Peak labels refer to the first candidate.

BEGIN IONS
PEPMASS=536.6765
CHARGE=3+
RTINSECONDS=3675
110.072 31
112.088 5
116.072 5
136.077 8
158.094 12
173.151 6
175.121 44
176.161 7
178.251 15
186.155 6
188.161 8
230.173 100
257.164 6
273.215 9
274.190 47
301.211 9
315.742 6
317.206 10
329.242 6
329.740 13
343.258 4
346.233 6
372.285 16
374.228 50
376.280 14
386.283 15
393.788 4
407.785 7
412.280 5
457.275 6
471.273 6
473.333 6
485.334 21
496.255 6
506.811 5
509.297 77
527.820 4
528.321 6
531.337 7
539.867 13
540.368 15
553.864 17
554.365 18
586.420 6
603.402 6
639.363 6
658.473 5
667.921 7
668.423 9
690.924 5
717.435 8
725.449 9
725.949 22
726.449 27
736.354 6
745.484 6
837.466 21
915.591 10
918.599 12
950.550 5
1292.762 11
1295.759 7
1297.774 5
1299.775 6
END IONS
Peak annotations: 175.121 is y1+, 274.190 is y2+, 639.363 is y5+, 837.466 is y7+, 950.550 is y8+, 301.211 is b1+, 658.473 is b2+, 329.740 is b2++, 386.283 is b3++, 485.334 is b5++, 553.864 is b6++, 603.402 is b7++, 667.921 is b8++, 158.094 is y1-NH3+, 257.164 is y2-NH3+, 273.215 is a1+, 110.072 is Imm-H, 112.088 is Imm-R-NH3, 230.173 is cleaved tag, 554.365 is b6++ isotope, 668.423 is b8++ isotope
Interpretation: (tmt)-AK(tmt)LPTHVEVR [confident, 99%]
Mods: a TMT 6/10/11-plex tag on the N-terminus and a TMT 6/10/11-plex tag on K2
Theoretical neutral mass: 1606.9925 Da
Precursor error: +9.5 ppm
Intensity explained: 46%
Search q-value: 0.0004
Organism: Desulfitobacterium hafniense
Observed mass: 1607.008 Da
Stretches of unproven order: P4-T5

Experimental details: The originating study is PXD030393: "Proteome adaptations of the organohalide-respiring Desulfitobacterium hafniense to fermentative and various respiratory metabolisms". The biological material was derived from Desulfitobacterium hafniense DCB-2. Recorded for this sample: strain: DCB-2; material: cells; extract: OFF-Gel peptide fraction; fraction: 12. For digestion, trypsin was used. Measured on Orbitrap Fusion Lumos (HCD).